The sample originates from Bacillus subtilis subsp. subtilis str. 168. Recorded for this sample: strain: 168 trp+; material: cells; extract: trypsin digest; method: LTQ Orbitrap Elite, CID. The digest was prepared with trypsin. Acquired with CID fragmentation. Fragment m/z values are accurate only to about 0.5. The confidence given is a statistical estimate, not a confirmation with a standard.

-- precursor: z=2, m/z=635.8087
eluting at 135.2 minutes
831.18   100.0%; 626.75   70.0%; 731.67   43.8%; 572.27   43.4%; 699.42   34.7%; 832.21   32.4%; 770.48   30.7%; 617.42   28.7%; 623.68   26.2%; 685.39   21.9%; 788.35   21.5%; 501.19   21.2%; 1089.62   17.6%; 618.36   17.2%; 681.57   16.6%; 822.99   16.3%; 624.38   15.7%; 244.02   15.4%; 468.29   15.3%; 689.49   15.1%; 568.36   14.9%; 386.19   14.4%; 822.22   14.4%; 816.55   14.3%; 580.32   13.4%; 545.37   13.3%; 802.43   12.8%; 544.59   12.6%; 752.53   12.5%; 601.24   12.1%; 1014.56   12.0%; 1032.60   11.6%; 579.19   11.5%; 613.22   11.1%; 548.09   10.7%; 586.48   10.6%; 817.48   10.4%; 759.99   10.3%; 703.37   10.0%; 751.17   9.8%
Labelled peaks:
y3 +FGY	386.19
y4 +D	501.19
y5 +A	572.27
y6 +L	685.39
b6	586.48
b7 +L	699.42
b8 +A	770.48
b10 +DF	1032.60
b11 +G	1089.62
b6-H2O	568.36
b8-H2O	752.53
b10-H2O	1014.56
precursor-H2O++	626.75
Potential peptides:
1) IWGGTALADFGY [near certain]
PTMs: none | Molecular formula: C61H83N13O17 | Theoretical neutral mass: 1269.6030 Da | Mass error: -0.1 ppm | Bond coverage: 6 of 11 | Protein's organism: Bacillus subtilis | Measured neutral mass: 1269.603 Da | Order not shown by the fragments: I1-A6